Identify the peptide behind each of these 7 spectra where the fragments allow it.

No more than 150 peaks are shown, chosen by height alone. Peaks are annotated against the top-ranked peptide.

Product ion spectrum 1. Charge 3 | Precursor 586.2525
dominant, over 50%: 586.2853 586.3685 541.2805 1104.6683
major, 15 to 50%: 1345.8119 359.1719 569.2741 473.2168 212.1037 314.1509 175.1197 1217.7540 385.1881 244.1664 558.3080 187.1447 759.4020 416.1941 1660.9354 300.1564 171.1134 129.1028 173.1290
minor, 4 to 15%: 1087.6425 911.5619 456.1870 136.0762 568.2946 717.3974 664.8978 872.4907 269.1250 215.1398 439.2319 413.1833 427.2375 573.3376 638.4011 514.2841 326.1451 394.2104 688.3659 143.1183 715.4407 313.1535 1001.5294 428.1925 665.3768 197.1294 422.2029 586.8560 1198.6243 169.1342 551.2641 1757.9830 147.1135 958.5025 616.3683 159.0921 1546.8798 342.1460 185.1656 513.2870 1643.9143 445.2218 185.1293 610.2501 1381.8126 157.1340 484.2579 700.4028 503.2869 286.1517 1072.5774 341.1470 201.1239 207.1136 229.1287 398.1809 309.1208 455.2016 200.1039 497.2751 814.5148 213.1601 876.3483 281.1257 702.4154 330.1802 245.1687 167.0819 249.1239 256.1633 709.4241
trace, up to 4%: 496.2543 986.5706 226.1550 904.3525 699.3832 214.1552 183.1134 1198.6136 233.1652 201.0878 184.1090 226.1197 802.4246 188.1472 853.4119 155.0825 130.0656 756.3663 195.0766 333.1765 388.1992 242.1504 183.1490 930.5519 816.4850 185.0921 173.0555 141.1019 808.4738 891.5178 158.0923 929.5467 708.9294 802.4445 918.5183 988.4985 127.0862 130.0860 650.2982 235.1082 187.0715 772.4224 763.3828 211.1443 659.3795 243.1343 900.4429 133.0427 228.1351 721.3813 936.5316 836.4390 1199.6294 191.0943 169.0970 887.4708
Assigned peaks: y1 +K = 147.1135 | y2 +P = 244.1664 | y6 = 756.3663 | y7 +P = 853.4119 | b7 = 904.3525 | y1-H2O = 129.1028 | y1-NH3 = 130.0860 | y2-H2O = 226.1550 | a2 = 249.1239 | a7 = 876.3483 | immonium C(cam) = 133.0427 | immonium Y = 136.0762 | immonium W = 159.0921 | y2 13C = 245.1687
Candidate sequences:
* FESHC[Carbamidomethyl]GWPSFYDPK [0.60]
* none of these [0.40]

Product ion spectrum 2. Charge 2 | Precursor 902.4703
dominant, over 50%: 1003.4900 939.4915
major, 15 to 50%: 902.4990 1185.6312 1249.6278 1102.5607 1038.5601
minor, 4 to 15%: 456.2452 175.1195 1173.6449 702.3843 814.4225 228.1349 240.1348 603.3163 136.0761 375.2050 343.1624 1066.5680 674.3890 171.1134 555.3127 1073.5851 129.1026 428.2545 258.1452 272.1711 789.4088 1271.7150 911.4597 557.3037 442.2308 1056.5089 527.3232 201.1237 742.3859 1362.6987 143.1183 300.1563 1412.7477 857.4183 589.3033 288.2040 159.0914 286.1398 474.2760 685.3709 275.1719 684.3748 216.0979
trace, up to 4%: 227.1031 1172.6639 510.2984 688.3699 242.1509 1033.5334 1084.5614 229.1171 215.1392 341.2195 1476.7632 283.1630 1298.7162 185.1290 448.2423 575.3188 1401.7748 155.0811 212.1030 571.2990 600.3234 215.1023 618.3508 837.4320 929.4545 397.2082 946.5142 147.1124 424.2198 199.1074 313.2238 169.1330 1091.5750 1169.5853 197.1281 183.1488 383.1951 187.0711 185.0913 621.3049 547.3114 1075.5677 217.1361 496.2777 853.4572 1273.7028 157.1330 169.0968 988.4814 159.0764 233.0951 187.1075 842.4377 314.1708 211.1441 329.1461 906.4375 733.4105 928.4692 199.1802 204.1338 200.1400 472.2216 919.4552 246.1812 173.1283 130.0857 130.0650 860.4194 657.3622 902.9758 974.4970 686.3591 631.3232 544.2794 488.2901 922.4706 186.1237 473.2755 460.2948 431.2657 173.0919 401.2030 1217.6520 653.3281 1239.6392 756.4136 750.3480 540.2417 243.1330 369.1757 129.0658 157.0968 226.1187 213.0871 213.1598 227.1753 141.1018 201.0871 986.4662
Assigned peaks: y1 +R = 175.1195 | y2 +L = 288.2040 | y5 +GM[Oxidation]E = 621.3049 | y6 +E = 750.3480 | y8 +GV = 906.4375 | y9 +P = 1003.4900 | y10 +V = 1102.5607 | y11 +F = 1249.6278 | y14 +GGL = 1476.7632 | b2 +VD = 215.1023 | b5 +LGG = 442.2308 | b6 +L = 555.3127 | b7 +F = 702.3843 | y5-CH4SO = 557.3037 | y8-CH4SO = 842.4377 | y9-CH4SO = 939.4915 | y9-NH3 = 986.4662 | y10-CH4SO = 1038.5601 | y11-CH4SO = 1185.6312 | y12-CH4SO = 1298.7162 | b5-H2O = 424.2198 | b7-H2O = 684.3748 | a2 = 187.1075 | a6 = 527.3232 | a7 = 674.3890 | internal LGG = 228.1349 | internal DLG = 286.1398 | internal LGGL = 341.2195 | internal DLGG = 343.1624 | internal GGLF = 375.2050 | internal PGVE = 383.1951
Candidate sequences:
* VDLGGLFVPGVEGM[Oxidation]ELR [0.99]
Intensity explained: 46% | Cleavages seen: 11 of 16 | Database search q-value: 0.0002 | Order not shown by the fragments: V1-D2, G10-V11, G13-E15

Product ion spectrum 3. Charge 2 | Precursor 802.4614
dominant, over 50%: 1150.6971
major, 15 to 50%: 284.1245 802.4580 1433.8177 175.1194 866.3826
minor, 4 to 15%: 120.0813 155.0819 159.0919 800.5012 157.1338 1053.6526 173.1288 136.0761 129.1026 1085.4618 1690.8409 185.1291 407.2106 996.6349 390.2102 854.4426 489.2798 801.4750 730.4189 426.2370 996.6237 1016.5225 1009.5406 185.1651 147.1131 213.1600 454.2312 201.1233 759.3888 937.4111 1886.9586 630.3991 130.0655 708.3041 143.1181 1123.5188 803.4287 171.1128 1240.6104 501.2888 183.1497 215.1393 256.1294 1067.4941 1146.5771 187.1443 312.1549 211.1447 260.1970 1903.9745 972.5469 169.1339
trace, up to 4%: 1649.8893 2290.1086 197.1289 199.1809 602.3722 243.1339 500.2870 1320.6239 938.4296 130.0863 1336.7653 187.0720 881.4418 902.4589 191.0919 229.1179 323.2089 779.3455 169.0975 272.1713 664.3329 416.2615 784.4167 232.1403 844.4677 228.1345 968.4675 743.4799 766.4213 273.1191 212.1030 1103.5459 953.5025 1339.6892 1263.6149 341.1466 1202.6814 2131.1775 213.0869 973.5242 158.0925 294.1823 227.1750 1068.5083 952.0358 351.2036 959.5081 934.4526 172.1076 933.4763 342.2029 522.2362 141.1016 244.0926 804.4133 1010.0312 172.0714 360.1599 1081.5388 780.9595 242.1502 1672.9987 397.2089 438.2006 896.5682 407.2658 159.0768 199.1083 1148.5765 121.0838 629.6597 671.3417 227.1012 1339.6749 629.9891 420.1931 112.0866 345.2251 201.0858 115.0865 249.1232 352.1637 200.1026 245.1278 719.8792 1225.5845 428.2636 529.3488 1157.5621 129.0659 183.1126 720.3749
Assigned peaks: y1 +R = 175.1194 | y2 +G = 232.1403 | y3 +L = 345.2251 | y4 +A = 416.2615 | y5 +L = 529.3488 | y6 +T = 630.3991 | y7 +L = 743.4799 | y8 +G = 800.5012 | y10 +PV = 996.6237 | y11 +G = 1053.6526 | y12 +P = 1150.6971 | y14 +GE = 1336.7653 | y15 +P = 1433.8177 | b2 +GL = 171.1128 | b5 +PGE = 454.2312 | y1-NH3 = 158.0925 | a2 = 143.1181 | a5 = 426.2370 | internal ALG = 242.1502 | internal PGE = 284.1245 | internal GEPG = 341.1466 | internal PGPV = 351.2036 | internal LPGE = 397.2089 | internal PGEPG = 438.2006 | immonium R-NH3 = 112.0866
Candidate sequences:
* GLPGEPGPVGLTLALGR [0.99]
Intensity explained: 33% | Cleavages seen: 13 of 16 | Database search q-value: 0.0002 | Order not shown by the fragments: G1-L2, G4-E5, P8-V9

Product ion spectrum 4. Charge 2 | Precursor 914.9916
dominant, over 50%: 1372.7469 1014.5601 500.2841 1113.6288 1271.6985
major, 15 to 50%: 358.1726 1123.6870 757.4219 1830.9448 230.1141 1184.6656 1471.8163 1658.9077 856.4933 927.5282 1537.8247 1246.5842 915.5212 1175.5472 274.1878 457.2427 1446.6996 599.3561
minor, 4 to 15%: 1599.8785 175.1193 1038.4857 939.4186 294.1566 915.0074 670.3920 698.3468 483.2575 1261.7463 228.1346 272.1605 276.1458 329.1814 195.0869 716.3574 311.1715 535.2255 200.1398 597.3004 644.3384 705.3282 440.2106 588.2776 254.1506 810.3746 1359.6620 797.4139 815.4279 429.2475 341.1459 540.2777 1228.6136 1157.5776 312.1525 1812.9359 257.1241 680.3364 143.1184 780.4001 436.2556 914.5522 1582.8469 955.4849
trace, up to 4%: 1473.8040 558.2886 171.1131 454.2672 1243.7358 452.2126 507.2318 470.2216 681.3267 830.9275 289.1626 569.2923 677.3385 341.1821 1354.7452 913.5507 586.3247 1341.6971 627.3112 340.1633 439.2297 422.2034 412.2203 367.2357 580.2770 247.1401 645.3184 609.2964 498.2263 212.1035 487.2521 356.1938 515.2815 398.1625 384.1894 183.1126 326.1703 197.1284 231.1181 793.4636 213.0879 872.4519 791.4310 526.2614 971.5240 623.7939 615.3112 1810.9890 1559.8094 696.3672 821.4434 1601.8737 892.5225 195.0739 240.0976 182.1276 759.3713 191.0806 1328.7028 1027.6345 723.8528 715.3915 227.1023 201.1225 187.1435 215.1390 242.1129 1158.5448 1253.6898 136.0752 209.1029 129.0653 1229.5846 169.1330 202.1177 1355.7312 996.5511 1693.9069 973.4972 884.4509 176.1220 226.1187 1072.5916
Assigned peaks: y1 +R = 175.1193 | y2 +V = 274.1878 | y4 +PE = 500.2841 | y5 +V = 599.3561 | y6 +A = 670.3920 | y7 +S = 757.4219 | y8 +V = 856.4933 | y9 +A = 927.5282 | y10 +S = 1014.5601 | y11 +V = 1113.6288 | y12 +A = 1184.6656 | y13 +S = 1271.6985 | y14 +T = 1372.7469 | y15 +V = 1471.8163 | y16 +Q = 1599.8785 | b2 +TQ = 230.1141 | b3 +Q = 358.1726 | b4 +V = 457.2427 | b5 +T = 558.2886 | b6 +S = 645.3184 | b7 +A = 716.3574 | b8 +V = 815.4279 | b10 +SA = 973.4972 | y4-NH3 = 483.2575 | y10-H2O = 996.5511 | y13-H2O = 1253.6898 | y14-H2O = 1354.7452 | y14-NH3 = 1355.7312 | y16-NH3 = 1582.8469 | y16-H2O^2 = 791.4310 | b2-H2O = 212.1035 | b2-NH3 = 213.0879 | b3-H2O = 340.1633 | b3-NH3 = 341.1459 | b4-H2O = 439.2297 | b4-NH3 = 440.2106 | b5-H2O = 540.2777 | b6-H2O = 627.3112 | b7-H2O = 698.3468 | b8-H2O = 797.4139 | b9-H2O = 884.4509 | b10-H2O = 955.4849 | a2 = 202.1177 | a4 = 429.2475 | internal AV-CO = 143.1184 | internal VP-CO = 169.1330 | internal AV = 171.1131 | internal VT-H2O = 183.1126 | internal VP = 197.1284 | internal QV-CO = 200.1398 | internal VT = 201.1225 | internal PE = 227.1023 | internal QV = 228.1346 | internal QQ = 257.1241 | internal QVT-H2O = 311.1715 | internal VPE = 326.1703 | internal QVT = 329.1814 | internal QQV = 356.1938 | y1 13C = 176.1220 | b2 13C = 231.1181
Candidate sequences:
* TQQVTSAVSAVSAVPEVR [0.99]
Intensity explained: 62% | Cleavages seen: 15 of 17 | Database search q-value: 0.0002 | Order not shown by the fragments: T1-Q2, P15-E16

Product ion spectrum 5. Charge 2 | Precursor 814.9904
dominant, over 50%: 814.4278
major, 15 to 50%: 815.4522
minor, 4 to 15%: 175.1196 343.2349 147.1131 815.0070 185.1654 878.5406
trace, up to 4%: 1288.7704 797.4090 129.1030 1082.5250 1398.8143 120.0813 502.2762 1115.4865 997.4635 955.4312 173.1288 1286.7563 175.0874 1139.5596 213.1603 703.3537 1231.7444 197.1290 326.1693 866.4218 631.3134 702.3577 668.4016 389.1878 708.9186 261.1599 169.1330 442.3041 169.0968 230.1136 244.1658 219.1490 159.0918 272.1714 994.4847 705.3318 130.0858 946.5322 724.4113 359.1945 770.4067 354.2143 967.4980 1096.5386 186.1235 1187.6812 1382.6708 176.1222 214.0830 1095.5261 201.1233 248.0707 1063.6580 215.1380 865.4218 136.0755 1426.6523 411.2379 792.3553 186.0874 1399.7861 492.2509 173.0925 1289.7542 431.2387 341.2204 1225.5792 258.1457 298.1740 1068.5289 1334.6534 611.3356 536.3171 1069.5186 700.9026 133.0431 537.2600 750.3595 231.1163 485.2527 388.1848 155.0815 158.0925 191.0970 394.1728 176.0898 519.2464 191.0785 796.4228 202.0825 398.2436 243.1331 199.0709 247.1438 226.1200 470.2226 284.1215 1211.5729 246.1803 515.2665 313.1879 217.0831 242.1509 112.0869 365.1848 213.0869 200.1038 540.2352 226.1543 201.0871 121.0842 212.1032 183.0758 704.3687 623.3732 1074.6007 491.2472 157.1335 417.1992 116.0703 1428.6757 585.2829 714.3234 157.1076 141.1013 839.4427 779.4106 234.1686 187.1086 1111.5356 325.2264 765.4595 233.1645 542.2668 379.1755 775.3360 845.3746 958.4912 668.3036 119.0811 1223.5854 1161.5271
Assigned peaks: y1 +K = 147.1131 | y2 +V = 246.1803 | y3 +P = 343.2349 | y4 +V = 442.3041 | y6 +PE = 668.4016 | y8 +PL = 878.5406 | y10 +GK = 1063.6580 | y12 +PA = 1231.7444 | y13 +G = 1288.7704 | y14^2 +Q = 708.9186 | y15^2 +I = 765.4595 | b2 +VI = 213.1603 | b3 +Q = 341.2204 | b4 +G = 398.2436 | b12 = 1187.6812 | b13 +V = 1286.7563 | y1-H2O = 129.1030 | y1-NH3 = 130.0858 | y3-H2O = 325.2264 | y14-H2O = 1398.8143 | a2 = 185.1654 | internal GPA = 226.1200 | internal PAGK = 354.2143
Candidate sequences:
* VIQGPAGKPLPEVPVK [0.99]
Intensity explained: 17% | Cleavages seen: 11 of 15 | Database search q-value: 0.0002 | Order not shown by the fragments: P5-A6, G7-K8, P9-L10, P11-E12

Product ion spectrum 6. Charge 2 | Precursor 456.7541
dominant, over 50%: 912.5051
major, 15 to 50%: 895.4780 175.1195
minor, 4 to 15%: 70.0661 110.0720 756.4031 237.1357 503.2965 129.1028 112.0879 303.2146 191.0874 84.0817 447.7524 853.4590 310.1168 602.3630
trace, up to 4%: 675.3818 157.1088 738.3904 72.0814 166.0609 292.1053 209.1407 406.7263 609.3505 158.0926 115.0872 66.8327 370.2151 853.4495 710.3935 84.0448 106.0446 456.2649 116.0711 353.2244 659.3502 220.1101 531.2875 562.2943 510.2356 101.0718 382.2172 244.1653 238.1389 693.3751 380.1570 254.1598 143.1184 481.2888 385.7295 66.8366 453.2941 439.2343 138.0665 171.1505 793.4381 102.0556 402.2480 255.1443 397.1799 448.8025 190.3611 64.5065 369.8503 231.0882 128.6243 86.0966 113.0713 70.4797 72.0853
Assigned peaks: y1 +R = 175.1195 | y4 +VQE = 531.2875 | y5 +Q = 659.3502 | y6 +P = 756.4031 | b2 +RP = 254.1598 | b3 +Q = 382.2172 | b4 +V = 481.2888 | b5 +Q = 609.3505 | b6 +E = 738.3904 | y1-H2O = 157.1088 | y1-NH3 = 158.0926 | b2-NH3 = 237.1357 | a4 = 453.2941 | a6 = 710.3935 | parent-H2O^2 = 447.7524 | parent = 912.5051 | immonium P = 70.0661 | immonium V = 72.0814 | immonium E-H2O = 84.0448 | immonium Q = 101.0718 | immonium E = 102.0556 | immonium R-NH3 = 112.0879 | b2-NH3 13C = 238.1389
Candidate sequences:
* RPQVQER [0.99]
Intensity explained: 60% | Cleavages seen: 6 of 6 | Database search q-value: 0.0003 | Order not shown by the fragments: none

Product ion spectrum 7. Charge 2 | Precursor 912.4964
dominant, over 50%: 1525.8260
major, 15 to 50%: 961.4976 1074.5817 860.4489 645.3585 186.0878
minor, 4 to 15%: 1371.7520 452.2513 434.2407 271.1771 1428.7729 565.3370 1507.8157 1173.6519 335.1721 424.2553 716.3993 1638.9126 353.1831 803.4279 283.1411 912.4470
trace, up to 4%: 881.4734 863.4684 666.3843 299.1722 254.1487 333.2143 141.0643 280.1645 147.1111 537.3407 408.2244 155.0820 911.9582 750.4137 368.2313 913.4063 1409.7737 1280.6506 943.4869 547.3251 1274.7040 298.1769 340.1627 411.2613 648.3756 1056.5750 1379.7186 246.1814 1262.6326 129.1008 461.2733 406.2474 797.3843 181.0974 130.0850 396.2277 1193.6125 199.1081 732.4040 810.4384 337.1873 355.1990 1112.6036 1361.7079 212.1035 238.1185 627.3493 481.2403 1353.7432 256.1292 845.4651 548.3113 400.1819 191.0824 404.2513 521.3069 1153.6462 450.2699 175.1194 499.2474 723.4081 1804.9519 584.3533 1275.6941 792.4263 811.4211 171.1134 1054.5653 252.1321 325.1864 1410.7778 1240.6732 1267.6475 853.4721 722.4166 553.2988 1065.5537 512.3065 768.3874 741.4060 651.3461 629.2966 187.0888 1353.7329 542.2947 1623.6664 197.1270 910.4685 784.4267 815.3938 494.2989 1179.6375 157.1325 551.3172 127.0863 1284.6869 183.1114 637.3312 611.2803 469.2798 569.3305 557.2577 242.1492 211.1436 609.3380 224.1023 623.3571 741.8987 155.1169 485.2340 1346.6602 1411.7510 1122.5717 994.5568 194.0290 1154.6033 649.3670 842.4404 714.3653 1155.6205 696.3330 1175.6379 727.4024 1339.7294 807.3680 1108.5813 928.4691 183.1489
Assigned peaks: y1 +K = 147.1111 | y2 +V = 246.1814 | y3 +S = 333.2143 | y4 +A = 404.2513 | y5 +G = 461.2733 | y7 +PS = 645.3585 | y8 +A = 716.3993 | y9 +S = 803.4279 | y10 +G = 860.4489 | y11 +T = 961.4976 | y12 +I = 1074.5817 | y13 +V = 1173.6519 | y14 +T = 1274.7040 | y15 +P = 1371.7520 | y16 +G = 1428.7729 | y17 +P = 1525.8260 | y18 +L = 1638.9126 | b3 +GGA = 186.0878 | b4 +L = 299.1722 | b5 +P = 396.2277 | b8 +GPT = 651.3461 | b9 +V = 750.4137 | b14 = 1179.6375 | y1-NH3 = 130.0850 | y7-H2O = 627.3493 | y10-H2O = 842.4404 | y11-H2O = 943.4869 | y12-H2O = 1056.5750 | y15-H2O = 1353.7432 | y16-NH3 = 1411.7510 | y17-H2O = 1507.8157 | b9-H2O = 732.4040 | a4 = 271.1771 | a5 = 368.2313 | a8 = 623.3571 | a9 = 722.4166 | internal PG-CO = 127.0863 | internal PG = 155.0820 | internal PT-CO = 171.1134 | internal PT-H2O = 181.0974 | internal LP-CO = 183.1489 | internal PT = 199.1081 | internal LP = 211.1436 | internal GPT-H2O = 238.1185 | internal GAL = 242.1492 | internal GPT = 256.1292 | internal PTV-H2O = 280.1645 | internal PTV = 298.1769 | internal PGPT = 353.1831 | internal GPTV = 355.1990 | internal PSGAS = 400.1819 | internal PTVI = 411.2613 | internal PGPTV = 452.2513 | internal PTVIT = 512.3065 | internal PGPTVI = 565.3370 | internal PTVITG = 569.3305 | b3 13C = 187.0888
Candidate sequences:
* GGALPGPTVITGSAPSGASVK [0.99]
Intensity explained: 76% | Cleavages seen: 17 of 20 | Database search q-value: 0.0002 | Order not shown by the fragments: G1-A3, P15-S16

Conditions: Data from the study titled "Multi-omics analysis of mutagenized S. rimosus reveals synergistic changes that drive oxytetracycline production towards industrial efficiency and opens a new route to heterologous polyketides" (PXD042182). Species of origin: Streptomyces rimosus subsp. rimosus. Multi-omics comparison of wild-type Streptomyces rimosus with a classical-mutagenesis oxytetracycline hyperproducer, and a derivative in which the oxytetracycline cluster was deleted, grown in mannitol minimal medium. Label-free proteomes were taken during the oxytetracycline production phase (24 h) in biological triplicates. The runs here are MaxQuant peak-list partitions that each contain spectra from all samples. The enzyme used for digestion was trypsin. Spectra from Q Exactive HF. Peaks come from MaxQuant's processed lists, in which most multiply charged fragments are given as 1+.